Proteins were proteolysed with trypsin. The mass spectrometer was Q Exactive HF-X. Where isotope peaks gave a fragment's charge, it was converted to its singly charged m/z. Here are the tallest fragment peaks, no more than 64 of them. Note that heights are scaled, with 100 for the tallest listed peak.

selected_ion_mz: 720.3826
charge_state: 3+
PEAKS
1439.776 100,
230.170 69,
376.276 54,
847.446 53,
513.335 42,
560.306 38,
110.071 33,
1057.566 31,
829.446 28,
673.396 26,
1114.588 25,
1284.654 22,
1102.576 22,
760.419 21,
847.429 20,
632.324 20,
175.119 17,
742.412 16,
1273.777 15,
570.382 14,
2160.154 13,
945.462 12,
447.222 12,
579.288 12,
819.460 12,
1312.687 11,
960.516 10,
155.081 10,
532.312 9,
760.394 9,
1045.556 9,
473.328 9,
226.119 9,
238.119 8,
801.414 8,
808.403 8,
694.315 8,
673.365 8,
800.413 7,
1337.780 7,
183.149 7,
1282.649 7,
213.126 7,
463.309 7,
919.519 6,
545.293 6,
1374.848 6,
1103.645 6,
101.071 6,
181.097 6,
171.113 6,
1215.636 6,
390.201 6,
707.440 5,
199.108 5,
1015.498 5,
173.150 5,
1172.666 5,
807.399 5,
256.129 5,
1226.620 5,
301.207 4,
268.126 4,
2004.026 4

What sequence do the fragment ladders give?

The 3+ precursor ion, m/z 720.3826, has neutral mass 2158.126 Da.

From a start of water plus a proton (19.018), the y ions read from the C-terminal end:
y1 376.276: +357.258 = K(+229.16)
y2 513.335: +137.059 = H
y3 673.365: +160.030 = C(+57.02)
y4 760.394: +87.029 = S
y5 847.429: +87.035 = S
y6 960.516: +113.087 = L/I
y7 1057.566: +97.050 = P
y8 1114.588: +57.022 = G
y9 1215.636: +101.048 = T
Difference between MH+ and the last y ion: 943.50 = an unread stretch

With a proton (1.007) as the starting point, the b ladder from the N-terminus reads:
b1 390.201: +389.194 = C(+57.02) with the terminal +229.16
b2 447.222: +57.021 = G
b3 560.306: +113.084 = L/I
b4 673.396: +113.090 = L/I
b5 760.419: +87.023 = S
b 1045.556: +285.137 = a gap consistent with E + R, or V + W
b 1102.576: +57.020 = G

Between the cleavages of b 760.419 and y 1215.636, by the precursor mass: 184.09 = a gap consistent with P + S

That gives [TMT6plex]-C[Carbamidomethyl]GLLS[184.09]TGPLSSC[Carbamidomethyl]HK[TMT6plex]; these steps do not settle the rest. Read L as L or I.

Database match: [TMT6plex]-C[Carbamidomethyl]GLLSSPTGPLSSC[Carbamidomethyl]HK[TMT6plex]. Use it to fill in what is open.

184.09 Da is SP, whose residues add up to 184.085.
Total: 2158.128 Da calculated, 2158.126 Da from the precursor.

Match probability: 0.99
Matched peaks: 110.071 = immonium H; 155.081 = internal-GP; 171.113 = internal-GL; 181.097 = internal-PT-H2O; 199.108 = internal-PT; 230.170 = tag ion; 238.119 = internal-PTG-H2O; 256.129 = internal-PTG; 376.276 = y1; 390.201 = b1; 447.222 = b2; 513.335 = y2; 532.312 = a3; 560.306 = b3; 673.365 = y3; 673.396 = b4; 742.412 = b5-H2O; 760.394 = y4; 760.419 = b5; 829.446 = b6-H2O; 847.429 = y5; 960.516 = y6; 1045.556 = b8; 1057.566 = y7; 1102.576 = b9; 1114.588 = y8; 1215.636 = y9